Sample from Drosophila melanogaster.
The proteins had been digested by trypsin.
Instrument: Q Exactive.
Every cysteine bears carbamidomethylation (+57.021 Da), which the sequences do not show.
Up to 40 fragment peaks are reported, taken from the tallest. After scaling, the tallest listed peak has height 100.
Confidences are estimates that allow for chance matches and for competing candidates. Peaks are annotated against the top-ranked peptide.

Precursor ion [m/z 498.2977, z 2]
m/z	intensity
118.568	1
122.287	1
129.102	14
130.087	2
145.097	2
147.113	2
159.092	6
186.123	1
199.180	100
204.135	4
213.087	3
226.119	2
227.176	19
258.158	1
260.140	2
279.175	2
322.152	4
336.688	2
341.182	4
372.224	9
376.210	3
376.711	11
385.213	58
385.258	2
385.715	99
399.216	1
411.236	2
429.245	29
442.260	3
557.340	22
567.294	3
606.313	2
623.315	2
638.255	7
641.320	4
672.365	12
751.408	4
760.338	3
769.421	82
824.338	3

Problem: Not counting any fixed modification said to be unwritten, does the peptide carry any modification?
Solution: None.

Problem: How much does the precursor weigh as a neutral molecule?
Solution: Take the m/z, subtract 1.00728, multiply what remains by 2, and you get 994.581 Da.

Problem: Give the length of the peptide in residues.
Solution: The peptide has 10 residues.

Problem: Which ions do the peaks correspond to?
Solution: y(1)-H2O (129.10), y(1)-NH3 (130.09), y(1) (147.11), y(2)-H2O (186.12), a(2) (199.18), y(2) (204.14), PD internal (213.09), GPA internal (226.12), b(2) (227.18), y(6)²⁺ (279.18), y(7)²⁺ (336.69), PDK internal (341.18), y(4) (372.22), y(8)-H2O²⁺ (376.21), y(8)²⁺ (385.21), y(5) (429.25), y(6) (557.34), y(7) (672.37), y(8)-H2O (751.41), y(8) (769.42)

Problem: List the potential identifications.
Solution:
  IIPDKGPAGK 0.99

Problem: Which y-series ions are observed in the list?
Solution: y1, y2, y4, y5, y6, y7 and y8.

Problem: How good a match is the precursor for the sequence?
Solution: The theoretical m/z is 498.2978, which gives an error of -0.3 ppm.